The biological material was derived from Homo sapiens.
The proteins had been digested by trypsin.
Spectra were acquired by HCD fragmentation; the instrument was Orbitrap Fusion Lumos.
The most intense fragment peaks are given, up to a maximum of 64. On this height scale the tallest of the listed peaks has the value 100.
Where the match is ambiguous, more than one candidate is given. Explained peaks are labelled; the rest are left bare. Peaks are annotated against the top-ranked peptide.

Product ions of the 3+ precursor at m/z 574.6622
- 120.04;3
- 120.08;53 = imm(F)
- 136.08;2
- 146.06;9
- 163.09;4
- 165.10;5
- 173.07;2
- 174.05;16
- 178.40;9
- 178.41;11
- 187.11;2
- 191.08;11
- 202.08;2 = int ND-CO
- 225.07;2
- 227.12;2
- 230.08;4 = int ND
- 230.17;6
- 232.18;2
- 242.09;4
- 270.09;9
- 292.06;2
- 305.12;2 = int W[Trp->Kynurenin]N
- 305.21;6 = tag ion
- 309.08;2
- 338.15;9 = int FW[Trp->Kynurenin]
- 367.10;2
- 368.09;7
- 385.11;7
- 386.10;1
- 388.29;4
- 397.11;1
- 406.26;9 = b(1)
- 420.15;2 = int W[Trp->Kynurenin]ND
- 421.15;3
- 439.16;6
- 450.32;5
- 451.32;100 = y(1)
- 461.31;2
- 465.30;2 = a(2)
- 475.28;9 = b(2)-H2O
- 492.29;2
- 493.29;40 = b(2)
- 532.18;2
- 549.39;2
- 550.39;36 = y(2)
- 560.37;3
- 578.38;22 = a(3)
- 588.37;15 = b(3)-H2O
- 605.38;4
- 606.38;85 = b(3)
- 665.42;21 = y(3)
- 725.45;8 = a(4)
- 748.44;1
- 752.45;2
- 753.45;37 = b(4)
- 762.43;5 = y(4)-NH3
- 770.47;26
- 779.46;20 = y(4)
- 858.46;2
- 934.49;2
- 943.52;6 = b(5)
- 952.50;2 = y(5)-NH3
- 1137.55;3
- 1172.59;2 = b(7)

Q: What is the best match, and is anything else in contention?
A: [TMTpro]-TSIFW[Trp->Kynurenin]NDVK[TMTpro] (fairly confident, 90%)